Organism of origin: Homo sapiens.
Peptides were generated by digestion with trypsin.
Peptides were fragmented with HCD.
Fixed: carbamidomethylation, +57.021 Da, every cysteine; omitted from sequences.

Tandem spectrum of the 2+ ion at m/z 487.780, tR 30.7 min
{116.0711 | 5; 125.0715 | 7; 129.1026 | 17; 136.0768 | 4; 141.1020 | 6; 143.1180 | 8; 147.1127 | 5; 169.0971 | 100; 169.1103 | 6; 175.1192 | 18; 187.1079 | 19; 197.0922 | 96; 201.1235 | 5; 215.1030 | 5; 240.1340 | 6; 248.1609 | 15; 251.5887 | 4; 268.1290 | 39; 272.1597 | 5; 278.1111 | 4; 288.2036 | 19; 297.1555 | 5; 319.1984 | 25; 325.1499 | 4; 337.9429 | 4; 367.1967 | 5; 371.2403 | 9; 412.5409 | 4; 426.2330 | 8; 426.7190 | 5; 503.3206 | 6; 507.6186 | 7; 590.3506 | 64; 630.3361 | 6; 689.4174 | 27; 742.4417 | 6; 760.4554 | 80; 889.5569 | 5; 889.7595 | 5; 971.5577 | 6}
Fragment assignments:
mz,ion
147.1127,y1
248.1609,y2
319.1984,y3
503.3206,y5
590.3506,y6
689.4174,y7
760.4554,y8
215.1030,b2
129.1026,y1-H2O
742.4417,y8-H2O
197.0922,b2-H2O
268.1290,b3-H2O
367.1967,b4-H2O
116.0711,a1
187.1079,a2
272.1597,int SAI
Best candidate: [Acetyl]-TAAVSAIATK
Reliability: 99%
Also possible: -
Modifications: acetylation on the N-terminus
Molecular formula: C42H75N11O15
Share of listed intensity explained: 62%
Bonds covered: 7 of 9
Observed mass: 973.545 Da
Order not shown by the fragments: T1-A2, A6-I7